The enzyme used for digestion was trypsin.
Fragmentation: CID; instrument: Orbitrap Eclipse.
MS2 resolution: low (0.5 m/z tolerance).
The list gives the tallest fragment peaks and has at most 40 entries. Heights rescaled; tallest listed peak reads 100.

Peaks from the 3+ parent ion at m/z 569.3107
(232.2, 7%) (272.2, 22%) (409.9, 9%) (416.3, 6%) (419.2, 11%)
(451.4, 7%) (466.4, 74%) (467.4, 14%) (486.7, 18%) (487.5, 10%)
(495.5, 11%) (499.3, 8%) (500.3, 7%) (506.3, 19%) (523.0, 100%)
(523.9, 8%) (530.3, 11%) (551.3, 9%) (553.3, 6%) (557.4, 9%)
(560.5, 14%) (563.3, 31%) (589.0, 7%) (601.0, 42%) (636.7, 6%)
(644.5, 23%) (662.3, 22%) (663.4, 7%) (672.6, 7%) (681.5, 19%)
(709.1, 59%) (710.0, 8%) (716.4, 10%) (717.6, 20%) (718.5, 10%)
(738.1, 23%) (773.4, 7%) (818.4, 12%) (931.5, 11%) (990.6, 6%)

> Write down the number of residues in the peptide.
Peptide length = 13 residues.

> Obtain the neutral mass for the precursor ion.
The calculation (m/z − 1.00728) × 3 returns 1704.910 Da.

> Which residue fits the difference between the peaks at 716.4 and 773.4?
They sit 57.0 apart, and that matches glycine (G) (residue mass 57.0).

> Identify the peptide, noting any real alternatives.
  (+304.21)-LEGLDTGWNALGR	secure, 98%

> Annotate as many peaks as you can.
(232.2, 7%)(y2) (272.2, 22%)(n/a) (409.9, 9%)(n/a) (416.3, 6%)(y4) (419.2, 11%)(n/a)
(451.4, 7%)(n/a) (466.4, 74%)(n/a) (467.4, 14%)(n/a) (486.7, 18%)(n/a) (487.5, 10%)(n/a)
(495.5, 11%)(y9^2) (499.3, 8%)(n/a) (500.3, 7%)(n/a) (506.3, 19%)(n/a) (523.0, 100%)(n/a)
(523.9, 8%)(n/a) (530.3, 11%)(y5) (551.3, 9%)(n/a) (553.3, 6%)(n/a) (557.4, 9%)(n/a)
(560.5, 14%)(n/a) (563.3, 31%)(parent-18^3) (589.0, 7%)(b8^2) (601.0, 42%)(n/a) (636.7, 6%)(n/a)
(644.5, 23%)(n/a) (662.3, 22%)(n/a) (663.4, 7%)(n/a) (672.6, 7%)(b10-18^2) (681.5, 19%)(b10^2)
(709.1, 59%)(n/a) (710.0, 8%)(n/a) (716.4, 10%)(y6) (717.6, 20%)(b4) (718.5, 10%)(b4 13C)
(738.1, 23%)(b11^2) (773.4, 7%)(y7) (818.4, 12%)(n/a) (931.5, 11%)(n/a) (990.6, 6%)(b7)

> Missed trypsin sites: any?
No missed sites.

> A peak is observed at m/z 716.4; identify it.
That's y6 at m/z 716.4, in other words the last 6 residues (WNALGR), charge 1+.

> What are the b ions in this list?
b4, b7, b8, b10 and b11.